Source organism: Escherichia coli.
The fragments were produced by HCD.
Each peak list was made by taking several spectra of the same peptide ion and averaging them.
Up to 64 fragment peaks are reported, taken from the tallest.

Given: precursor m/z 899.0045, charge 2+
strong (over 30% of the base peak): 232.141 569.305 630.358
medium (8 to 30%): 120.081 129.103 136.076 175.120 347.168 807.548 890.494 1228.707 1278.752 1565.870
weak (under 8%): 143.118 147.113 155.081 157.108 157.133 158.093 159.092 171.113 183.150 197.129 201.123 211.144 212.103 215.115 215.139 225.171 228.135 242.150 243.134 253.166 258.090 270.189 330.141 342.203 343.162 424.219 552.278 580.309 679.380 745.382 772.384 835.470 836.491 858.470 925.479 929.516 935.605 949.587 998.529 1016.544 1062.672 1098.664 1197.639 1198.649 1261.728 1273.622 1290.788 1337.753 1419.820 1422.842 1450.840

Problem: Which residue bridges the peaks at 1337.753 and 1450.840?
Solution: With a residue mass of 113.084, leucine or isoleucine (L/I) matches the gap of 113.087.

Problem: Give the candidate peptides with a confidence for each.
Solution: RLPSDWLLSVGLIN[+0.9840]GR [near certain, 99%]

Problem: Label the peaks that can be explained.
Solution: 175.120 [y1], 232.141 [y2], 347.168 [y3], 630.358 [y6], 1228.707 [y11], 569.305 [b5], 1337.753 [b12], 1450.840 [b13], 1565.870 [b14], 157.108 [y1-H2O], 158.093 [y1-NH3], 215.115 [y2-NH3], 330.141 [y3-NH3], 253.166 [b2-NH3], 552.278 [b5-NH3], 1422.842 [a13], 890.494 [precursor-NH3++], 143.118 [internal-GL-CO], 171.113 [internal-GL], 183.150 [internal-LP-CO], 201.123 [internal-LS], 211.144 [internal-LP], 342.203 [internal-LIN[+0.9840]], 159.092 [W immonium]

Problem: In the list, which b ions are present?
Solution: b5, b12, b13 and b14.

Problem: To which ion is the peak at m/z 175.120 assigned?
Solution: Identity of m/z 175.120: y1 - the last residue (R), charge 1+.

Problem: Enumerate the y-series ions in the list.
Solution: y1, y2, y3, y6 and y11.